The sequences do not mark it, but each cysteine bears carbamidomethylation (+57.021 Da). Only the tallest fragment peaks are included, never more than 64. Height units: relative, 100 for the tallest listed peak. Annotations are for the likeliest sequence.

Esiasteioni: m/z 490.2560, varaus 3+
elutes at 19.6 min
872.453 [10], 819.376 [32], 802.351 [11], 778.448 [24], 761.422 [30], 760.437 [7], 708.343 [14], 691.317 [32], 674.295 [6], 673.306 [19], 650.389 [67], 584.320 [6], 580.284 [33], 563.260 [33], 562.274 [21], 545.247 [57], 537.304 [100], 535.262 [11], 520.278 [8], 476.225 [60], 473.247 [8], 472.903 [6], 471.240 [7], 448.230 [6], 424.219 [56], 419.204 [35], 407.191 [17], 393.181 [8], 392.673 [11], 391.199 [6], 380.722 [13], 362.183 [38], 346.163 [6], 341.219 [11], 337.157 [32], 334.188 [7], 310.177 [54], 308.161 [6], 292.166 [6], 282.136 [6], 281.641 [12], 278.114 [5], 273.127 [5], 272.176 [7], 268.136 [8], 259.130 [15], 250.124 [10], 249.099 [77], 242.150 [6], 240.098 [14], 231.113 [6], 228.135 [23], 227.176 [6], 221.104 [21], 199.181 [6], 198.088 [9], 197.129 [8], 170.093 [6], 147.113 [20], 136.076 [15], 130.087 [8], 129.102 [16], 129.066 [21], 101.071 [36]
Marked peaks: 101.07 (imm. Q), 129.10 (y1-H2O), 130.09 (y1-NH3), 136.08 (imm. Y), 147.11 (y1), 199.18 (internal LL-CO), 221.10 (a2), 227.18 (internal LL), 228.14 (internal LN), 242.15 (internal QL), 249.10 (b2), 273.13 (b6-H2O++), 278.11 (internal NY), 282.14 (b6++), 292.17 (y2-H2O), 310.18 (y2), 334.19 (a3), 337.16 (b7-H2O++), 341.22 (internal LLN), 346.16 (b7++), 362.18 (b3), 391.20 (internal LNY), 407.19 (y3-NH3), 419.20 (b4), 424.22 (y3), 448.23 (a5), 476.23 (b5), 520.28 (y4-NH3), 535.26 (a6), 537.30 (y4), 545.25 (b6-H2O), 563.26 (b6), 650.39 (y5), 673.31 (b7-H2O), 674.30 (b7-NH3), 691.32 (b7), 761.42 (y6-NH3), 778.45 (y6), 802.35 (b8-NH3), 819.38 (b8)
Leading candidate: (-17.03)-QHLGGSQQLLNYK
Confidence in the match: very strong, 99%
Alternatives: nothing close
Monoisotopic mass: 1467.7470 Da | Explained intensity: 79% | Backbone bonds with an ion: 11 of 12 | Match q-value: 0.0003 | Protein match: Semenogelin-2 (SEMG2, Q02383) | Species: Homo sapiens | Residues the ladder does not order: Q1-H2

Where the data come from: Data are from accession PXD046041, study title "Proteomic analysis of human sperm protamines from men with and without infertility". The sample was prepared from Homo sapiens. The peptides come from proteins digested with trypsin. Spectra were acquired on Orbitrap Fusion Lumos.